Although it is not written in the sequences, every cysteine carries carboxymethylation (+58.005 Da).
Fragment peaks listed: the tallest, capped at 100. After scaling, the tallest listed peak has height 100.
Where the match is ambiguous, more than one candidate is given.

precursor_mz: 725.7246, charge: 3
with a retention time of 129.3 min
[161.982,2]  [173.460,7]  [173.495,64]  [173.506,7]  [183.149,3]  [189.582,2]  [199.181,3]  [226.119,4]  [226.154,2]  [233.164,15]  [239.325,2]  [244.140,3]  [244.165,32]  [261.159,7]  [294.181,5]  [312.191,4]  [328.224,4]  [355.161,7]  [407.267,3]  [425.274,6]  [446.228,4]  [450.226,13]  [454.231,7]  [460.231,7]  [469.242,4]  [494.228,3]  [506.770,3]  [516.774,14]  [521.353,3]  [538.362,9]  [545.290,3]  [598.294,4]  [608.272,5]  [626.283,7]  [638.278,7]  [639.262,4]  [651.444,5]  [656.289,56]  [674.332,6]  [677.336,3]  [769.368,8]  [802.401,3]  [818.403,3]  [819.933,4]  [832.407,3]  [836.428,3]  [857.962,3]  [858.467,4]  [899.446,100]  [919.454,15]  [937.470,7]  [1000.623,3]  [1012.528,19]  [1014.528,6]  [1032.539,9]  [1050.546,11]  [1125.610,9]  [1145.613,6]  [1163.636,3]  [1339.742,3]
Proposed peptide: LFDSYPITLIIPQEVSDPK
Assignment confidence: almost certain, 99%
PTMs: none
Elemental formula: C102H159N21O31
Intensity explained: 69%
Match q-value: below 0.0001
Neutral mass: 2174.152 Da
Order taken from the database: L1-F2, D3-Y5, P6-I7, S16-D17, P18-K19
Peaks accounted for:
226.119	int PQ
226.154	y2-H2O
233.164	a2
244.165	y2
261.159	b2
294.181	int PIT-H2O
312.191	int PIT
328.224	int ITL
355.161	int PQE
425.274	int PITL
446.228	y4
450.226	y8++
454.231	int PQEV
506.770	y9++
538.362	int PITLI
545.290	y5
608.272	b5-H2O
626.283	b5
651.444	int PITLII
656.289	int PQEVSD
674.332	y6
802.401	y7
818.403	b7-H2O
836.428	b7
899.446	y8
919.454	b8-H2O
937.470	b8
1012.528	y9
1032.539	b9-H2O
1050.546	b9
1125.610	y10
1145.613	b10-H2O
1163.636	b10
1339.742	y12

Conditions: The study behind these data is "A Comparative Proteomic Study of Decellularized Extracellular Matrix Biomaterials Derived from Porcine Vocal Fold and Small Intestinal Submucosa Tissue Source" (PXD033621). The analysed material came from Sus scrofa. The sample: material: vocal fold; treatment: native (not decellularized). The protease here was trypsin. The measurements were made on Orbitrap Fusion.